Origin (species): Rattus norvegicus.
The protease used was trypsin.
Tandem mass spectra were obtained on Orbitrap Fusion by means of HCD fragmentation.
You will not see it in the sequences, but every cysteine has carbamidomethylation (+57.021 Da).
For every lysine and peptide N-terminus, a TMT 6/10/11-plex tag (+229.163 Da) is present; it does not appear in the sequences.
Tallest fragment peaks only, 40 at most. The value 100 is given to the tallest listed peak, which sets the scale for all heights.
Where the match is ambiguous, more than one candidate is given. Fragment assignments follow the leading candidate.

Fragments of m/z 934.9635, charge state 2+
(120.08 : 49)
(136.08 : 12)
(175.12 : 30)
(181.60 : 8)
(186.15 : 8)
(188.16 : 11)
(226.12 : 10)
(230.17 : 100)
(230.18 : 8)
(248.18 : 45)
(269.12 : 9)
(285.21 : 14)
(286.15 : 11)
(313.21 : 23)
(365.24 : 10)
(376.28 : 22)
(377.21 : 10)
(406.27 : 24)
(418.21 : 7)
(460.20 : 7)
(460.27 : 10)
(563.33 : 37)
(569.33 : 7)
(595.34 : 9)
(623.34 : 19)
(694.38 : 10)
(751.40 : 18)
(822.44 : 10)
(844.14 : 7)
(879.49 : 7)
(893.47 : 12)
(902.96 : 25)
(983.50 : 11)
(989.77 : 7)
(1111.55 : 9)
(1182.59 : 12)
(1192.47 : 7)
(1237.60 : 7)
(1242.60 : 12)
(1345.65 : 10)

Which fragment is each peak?
175.12 (y1), 563.33 (y4), 983.50 (y8), 1111.55 (y10), 1182.59 (y11), 1345.65 (y12), 377.21 (b1), 286.15 (y2-NH3), 460.27 (b2-CH4SO), 623.34 (b3-CH4SO), 694.38 (b4-CH4SO), 751.40 (b5-CH4SO), 822.44 (b6-CH4SO), 893.47 (b7-CH4SO), 1242.60 (b10-CH4SO), 902.96 (p-CH4SO 2+), 120.08 (imm F), 136.08 (imm Y), 230.17 (whole tag)

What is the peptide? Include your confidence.
* M[+15.9949]FYAGAAFSDFLQR [99%]

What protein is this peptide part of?
Diacylglycerol kinase iota (Dgki, F1MAB7), residues 557 to 570; number of other genes with the same peptide: 1.

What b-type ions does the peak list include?
b1.

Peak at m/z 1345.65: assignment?
mz=1345.65; ion=y12; description=the last 12 residues (YAGAAFSDFLQR), charge 1+

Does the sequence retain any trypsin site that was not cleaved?
Zero.